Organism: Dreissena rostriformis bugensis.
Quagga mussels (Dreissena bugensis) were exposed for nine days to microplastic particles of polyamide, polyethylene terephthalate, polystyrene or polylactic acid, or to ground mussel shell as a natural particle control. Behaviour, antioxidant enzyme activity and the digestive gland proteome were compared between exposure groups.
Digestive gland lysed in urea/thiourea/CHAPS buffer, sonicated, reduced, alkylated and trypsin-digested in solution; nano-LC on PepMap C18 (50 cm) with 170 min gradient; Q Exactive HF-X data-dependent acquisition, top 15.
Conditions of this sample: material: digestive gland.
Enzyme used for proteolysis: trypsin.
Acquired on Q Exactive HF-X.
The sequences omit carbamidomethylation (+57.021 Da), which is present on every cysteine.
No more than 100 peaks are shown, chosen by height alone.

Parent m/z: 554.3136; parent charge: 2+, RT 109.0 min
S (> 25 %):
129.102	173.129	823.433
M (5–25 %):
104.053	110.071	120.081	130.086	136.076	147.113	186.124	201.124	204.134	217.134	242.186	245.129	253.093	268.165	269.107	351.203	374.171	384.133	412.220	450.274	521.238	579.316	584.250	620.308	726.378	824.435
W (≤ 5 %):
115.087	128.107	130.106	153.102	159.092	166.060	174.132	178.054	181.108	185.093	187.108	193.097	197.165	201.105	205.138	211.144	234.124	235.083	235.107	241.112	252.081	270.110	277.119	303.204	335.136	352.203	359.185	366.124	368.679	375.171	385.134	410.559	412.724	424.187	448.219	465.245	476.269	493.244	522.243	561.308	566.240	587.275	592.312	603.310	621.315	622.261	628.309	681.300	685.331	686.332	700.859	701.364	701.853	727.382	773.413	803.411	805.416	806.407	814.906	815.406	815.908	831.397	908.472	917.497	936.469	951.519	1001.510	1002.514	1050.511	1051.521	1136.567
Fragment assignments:
147.113 y1
204.134 y2
303.204 y3
450.274 y4
579.316 y5
726.378 y6
823.433 y7
412.220 y7^2
951.519 y8
476.269 y8^2
805.416 b6
130.086 y1-NH3
186.124 y2-H2O
187.108 y2-NH3
561.308 y5-H2O
806.407 y7-NH3
268.165 b2-NH3
129.102 a1
217.134 internal PF-CO
245.129 internal PF
277.119 internal FE
374.171 internal PFE
424.187 internal FEF
521.238 internal PFEF
620.308 internal PFEFV
120.081 immonium F
130.106 a1 isotope
205.138 y2 isotope
375.171 internal PFE isotope
412.724 y7^2 isotope
522.243 internal PFEF isotope
621.315 internal PFEFV isotope
727.382 y6 isotope
824.435 y7 isotope
Proposed peptide: (carb)-LKPFEFVGK - fairly high
Modifications: carbamylation on the N-terminus
Calculated monoisotopic mass: 1106.6124 Da
Mass error: +0.2 ppm
Bond coverage: 8 of 8
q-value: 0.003